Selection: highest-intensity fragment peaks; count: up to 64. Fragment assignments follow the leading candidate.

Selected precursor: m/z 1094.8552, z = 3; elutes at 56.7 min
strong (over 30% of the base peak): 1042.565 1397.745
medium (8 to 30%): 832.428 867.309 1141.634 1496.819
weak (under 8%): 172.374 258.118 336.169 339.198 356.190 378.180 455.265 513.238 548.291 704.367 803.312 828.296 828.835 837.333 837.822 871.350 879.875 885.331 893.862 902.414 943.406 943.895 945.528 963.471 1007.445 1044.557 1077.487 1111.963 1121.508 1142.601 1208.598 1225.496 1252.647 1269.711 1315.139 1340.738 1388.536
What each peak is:
378.180 → y3 +AC[Carbamidomethyl]K
548.291 → y5 +GL
704.367 → y7 +GV
832.428 → y9 +GA
945.528 → y10 +L
1042.565 → y11 +P
1141.634 → y12 +V
1269.711 → y13 +Q
1340.738 → y14 +A
1397.745 → y15 +G
1496.819 → y16 +V
867.309 → b8
1225.496 → b11 +PNF
1388.536 → b12 +Y
837.333 → b16^2+
893.862 → b17^2+ +I
943.406 → b18^2+ +V
1007.445 → b20^2+ +GA
1252.647 → y13-17
803.312 → b8-64
356.190 → int(VGAQ)
Suggested sequence: GGSM[Oxidation]HM[Oxidation]YAPNFYGGNGIVGAQVPLGAGVGLAC[Carbamidomethyl]K
Probability correct: 90%
Error: +0.5 ppm | Bond coverage: 15 of 32 | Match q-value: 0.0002 | Order not shown by the fragments: G1-A8, P9-F11, G13-G16, G25-A26, G27-V28, G29-L30, A31-K33

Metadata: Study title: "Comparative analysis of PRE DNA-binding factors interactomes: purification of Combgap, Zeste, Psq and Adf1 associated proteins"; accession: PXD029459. Biological source: Drosophila melanogaster. Affinity purification coupled to mass spectrometry was used to identify proteins associated with four Polycomb Response Element DNA-binding factors (Combgap, Psq, Zeste and Adf1) in Drosophila. Nuclear extracts from S2 cells were immunoprecipitated with polyclonal antibodies against each factor or with non-immune rabbit IgG as a control, each in triplicate. S2 nuclear extract immunoprecipitated with antibody-coupled protein A Sepharose, SDS elution, TCA precipitation, SDC reduction/alkylation, trypsin digestion, SDB-RPS StageTip cleanup; nanoLC C18 reverse phase, Orbitrap Fusion Lumos, DDA with HCD. The sample: strain: S2 cells; material: nuclear extract; extract: immunoprecipitation eluate. Proteins were cut into peptides with trypsin. Source instrument: Orbitrap Fusion Lumos.